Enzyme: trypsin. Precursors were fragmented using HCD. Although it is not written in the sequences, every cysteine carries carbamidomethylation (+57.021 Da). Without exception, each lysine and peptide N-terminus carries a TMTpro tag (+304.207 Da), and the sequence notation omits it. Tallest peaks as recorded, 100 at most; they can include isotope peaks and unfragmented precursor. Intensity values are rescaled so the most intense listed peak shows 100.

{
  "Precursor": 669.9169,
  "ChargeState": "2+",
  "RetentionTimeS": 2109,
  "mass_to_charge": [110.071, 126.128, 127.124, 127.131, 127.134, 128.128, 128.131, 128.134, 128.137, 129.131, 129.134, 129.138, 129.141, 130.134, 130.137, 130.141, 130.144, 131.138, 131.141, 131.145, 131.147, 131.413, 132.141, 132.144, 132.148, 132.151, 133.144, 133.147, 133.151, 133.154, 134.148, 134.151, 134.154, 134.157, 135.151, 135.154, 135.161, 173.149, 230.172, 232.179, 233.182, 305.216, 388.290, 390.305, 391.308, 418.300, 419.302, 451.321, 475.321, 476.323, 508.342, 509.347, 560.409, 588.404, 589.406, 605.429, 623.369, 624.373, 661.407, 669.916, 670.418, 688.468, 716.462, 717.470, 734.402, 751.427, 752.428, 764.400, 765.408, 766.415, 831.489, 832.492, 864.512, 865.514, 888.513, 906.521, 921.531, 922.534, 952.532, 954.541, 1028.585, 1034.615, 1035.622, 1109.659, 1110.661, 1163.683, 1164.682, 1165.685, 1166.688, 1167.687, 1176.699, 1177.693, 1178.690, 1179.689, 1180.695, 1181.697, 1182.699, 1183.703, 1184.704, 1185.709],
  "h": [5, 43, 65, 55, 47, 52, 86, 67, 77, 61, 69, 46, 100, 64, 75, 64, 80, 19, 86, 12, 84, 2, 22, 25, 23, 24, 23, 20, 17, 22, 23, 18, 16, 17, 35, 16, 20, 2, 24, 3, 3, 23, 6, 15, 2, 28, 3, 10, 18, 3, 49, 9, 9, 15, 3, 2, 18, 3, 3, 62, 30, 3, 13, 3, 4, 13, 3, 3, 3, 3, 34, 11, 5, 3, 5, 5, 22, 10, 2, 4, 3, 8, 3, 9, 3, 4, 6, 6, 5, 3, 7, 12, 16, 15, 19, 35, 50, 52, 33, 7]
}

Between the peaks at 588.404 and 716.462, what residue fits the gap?
The gap amounts to 128.058; the matching residue is glutamine (Q) at residue mass 128.059.

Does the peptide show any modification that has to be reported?
None to report.

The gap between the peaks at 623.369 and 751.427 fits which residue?
Peak-to-peak difference 128.058; matches glutamine (Q), residue mass 128.059.

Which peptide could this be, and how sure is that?
LGLQDGK (0.99)

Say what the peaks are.
451.321 = y(1) +K, 508.342 = y(2) +G, 623.369 = y(3) +D, 751.427 = y(4) +Q, 864.512 = y(5) +L, 921.531 = y(6) +G, 418.300 = b(1) +L, 475.321 = b(2) +G, 588.404 = b(3) +L, 716.462 = b(4) +Q, 831.489 = b(5) +D, 888.513 = b(6) +G, 734.402 = y(4)-NH3, 390.305 = a(1), 560.409 = a(3), 688.468 = a(4), 661.407 = precursor-NH3++, 669.916 = precursor++, 305.216 = intact tag, 126.128 = reporter ion, 127.124 = reporter ion, 127.131 = reporter ion, 127.134 = reporter ion, 128.128 = reporter ion, 128.131 = reporter ion, 128.134 = reporter ion, 128.137 = reporter ion, 129.131 = reporter ion, 129.134 = reporter ion, 129.138 = reporter ion, 129.141 = reporter ion, 130.134 = reporter ion, 130.137 = reporter ion, 130.141 = reporter ion, 130.144 = reporter ion, 131.138 = reporter ion, 131.141 = reporter ion, 131.145 = reporter ion, 131.147 = reporter ion, 132.141 = reporter ion, 132.144 = reporter ion, 132.148 = reporter ion, 132.151 = reporter ion, 133.144 = reporter ion, 133.147 = reporter ion, 133.151 = reporter ion, 133.154 = reporter ion, 134.148 = reporter ion, 134.151 = reporter ion, 134.154 = reporter ion, 134.157 = reporter ion, 135.151 = reporter ion, 135.154 = reporter ion, 135.161 = reporter ion, 391.308 = a(1) isotope, 419.302 = b(1) isotope, 476.323 = b(2) isotope, 509.347 = y(2) isotope, 589.406 = b(3) isotope, 624.373 = y(3) isotope, 670.418 = precursor++ isotope, 717.470 = b(4) isotope, 752.428 = y(4) isotope, 832.492 = b(5) isotope, 865.514 = y(5) isotope, 922.534 = y(6) isotope